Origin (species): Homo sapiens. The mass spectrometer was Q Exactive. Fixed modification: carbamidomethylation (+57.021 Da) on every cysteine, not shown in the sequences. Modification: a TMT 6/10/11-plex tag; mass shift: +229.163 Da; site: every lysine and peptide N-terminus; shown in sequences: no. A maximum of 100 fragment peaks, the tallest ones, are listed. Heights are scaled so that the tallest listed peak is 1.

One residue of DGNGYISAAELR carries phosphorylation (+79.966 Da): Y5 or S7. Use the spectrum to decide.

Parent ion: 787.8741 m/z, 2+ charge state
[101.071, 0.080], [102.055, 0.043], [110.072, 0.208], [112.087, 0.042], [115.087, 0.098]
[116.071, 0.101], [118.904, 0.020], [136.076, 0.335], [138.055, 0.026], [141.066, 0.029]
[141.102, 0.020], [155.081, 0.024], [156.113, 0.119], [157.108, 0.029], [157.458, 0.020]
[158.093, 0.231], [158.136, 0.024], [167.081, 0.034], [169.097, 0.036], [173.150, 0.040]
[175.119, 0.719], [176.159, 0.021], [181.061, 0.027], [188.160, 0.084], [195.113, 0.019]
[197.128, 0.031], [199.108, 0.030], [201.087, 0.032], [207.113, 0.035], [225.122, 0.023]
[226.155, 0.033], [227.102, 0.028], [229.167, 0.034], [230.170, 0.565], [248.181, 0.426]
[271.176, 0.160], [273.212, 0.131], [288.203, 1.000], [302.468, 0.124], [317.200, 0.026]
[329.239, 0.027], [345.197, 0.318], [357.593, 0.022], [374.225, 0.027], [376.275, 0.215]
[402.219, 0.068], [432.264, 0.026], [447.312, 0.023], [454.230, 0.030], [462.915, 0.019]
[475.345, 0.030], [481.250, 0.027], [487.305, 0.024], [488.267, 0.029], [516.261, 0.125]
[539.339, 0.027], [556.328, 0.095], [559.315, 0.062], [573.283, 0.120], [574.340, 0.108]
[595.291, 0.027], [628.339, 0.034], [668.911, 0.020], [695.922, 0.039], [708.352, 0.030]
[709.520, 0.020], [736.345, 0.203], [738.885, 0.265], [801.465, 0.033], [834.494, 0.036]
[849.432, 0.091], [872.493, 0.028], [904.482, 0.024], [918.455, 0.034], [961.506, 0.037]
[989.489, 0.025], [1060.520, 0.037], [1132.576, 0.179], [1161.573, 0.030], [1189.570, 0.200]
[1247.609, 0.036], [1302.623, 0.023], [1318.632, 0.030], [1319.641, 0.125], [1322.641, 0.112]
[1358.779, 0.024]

The peptide is DGNGYIS[Phospho]AAELR, with the modification on S7. The observation of b_5 at 736.345 and b_6 at 849.432 is consistent with S7 and inconsistent with Y5.

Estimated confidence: 99%
Interpreted peaks: 175.12 (y_1), 288.20 (y_2), 559.32 (y_5), 345.20 (b_1), 402.22 (b_2), 516.26 (b_3), 573.28 (b_4), 736.35 (b_5), 849.43 (b_6), 157.11 (y_1-H2O), 158.09 (y_1-NH3), 271.18 (y_2-NH3), 628.34 (y_6-H3PO4), 904.48 (y_8-H3PO4), 961.51 (y_9-H3PO4), 1132.58 (y_11-H3PO4), 918.46 (b_7-H3PO4), 989.49 (b_8-H3PO4), 1060.52 (b_9-H3PO4), 1189.57 (b_10-H3PO4), 317.20 (a_1), 374.23 (a_2), 708.35 (a_5), 738.89 (precursor-H3PO4++), 201.09 (int AE), 102.06 (imm(E)), 112.09 (imm(R-NH3)), 136.08 (imm(Y)), 230.17 (whole tag)